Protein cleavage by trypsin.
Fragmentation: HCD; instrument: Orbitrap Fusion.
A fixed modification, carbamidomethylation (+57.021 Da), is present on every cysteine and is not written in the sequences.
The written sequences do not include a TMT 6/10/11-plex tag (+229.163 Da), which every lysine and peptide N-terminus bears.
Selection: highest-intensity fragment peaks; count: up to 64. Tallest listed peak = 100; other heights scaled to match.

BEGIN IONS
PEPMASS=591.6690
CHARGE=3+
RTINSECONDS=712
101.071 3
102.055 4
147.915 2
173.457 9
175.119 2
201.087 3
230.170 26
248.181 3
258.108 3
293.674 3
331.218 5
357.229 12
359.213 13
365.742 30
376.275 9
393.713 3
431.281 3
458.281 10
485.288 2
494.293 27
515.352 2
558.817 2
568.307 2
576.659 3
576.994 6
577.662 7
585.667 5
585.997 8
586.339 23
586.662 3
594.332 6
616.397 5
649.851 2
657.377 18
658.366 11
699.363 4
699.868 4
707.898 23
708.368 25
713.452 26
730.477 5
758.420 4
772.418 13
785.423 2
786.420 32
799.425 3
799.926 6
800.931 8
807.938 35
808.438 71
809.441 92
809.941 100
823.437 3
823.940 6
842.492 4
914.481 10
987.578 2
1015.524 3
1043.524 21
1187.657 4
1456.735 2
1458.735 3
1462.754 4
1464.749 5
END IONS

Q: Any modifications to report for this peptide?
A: Modifications to report: none.

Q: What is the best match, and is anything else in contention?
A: EVQAEQEPTRK (confidence 99%)

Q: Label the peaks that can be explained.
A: {"376.275": "y1", "730.477": "y4", "365.742": "y4 2+", "987.578": "y6", "494.293": "y6 2+", "558.817": "y7 2+", "1187.657": "y8", "594.332": "y8 2+", "658.366": "y9 2+", "707.898": "y10 2+", "359.213": "b1", "458.281": "b2", "586.339": "b3", "657.377": "b4", "786.420": "b5", "914.481": "b6", "1043.524": "b7", "699.363": "b10 2+", "515.352": "y2-NH3", "616.397": "y3-NH3", "713.452": "y4-NH3", "357.229": "y4-NH3 2+", "842.492": "y5-NH3", "485.288": "y6-H2O 2+", "649.851": "y9-NH3 2+", "331.218": "a1", "758.420": "a5", "1015.524": "a7", "585.667": "precursor-H2O 3+", "585.997": "precursor-NH3 3+", "201.087": "int AE", "258.108": "int EQ", "101.071": "Imm-Q", "102.055": "Imm-E", "230.170": "tag ion", "699.868": "b10 2+ isotope"}

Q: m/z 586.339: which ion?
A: Ion: b3. m/z: 586.339. Corresponds to the first 3 residues (EVQ), charge 1+.

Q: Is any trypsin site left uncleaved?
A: The number of missed sites is 1: after R10.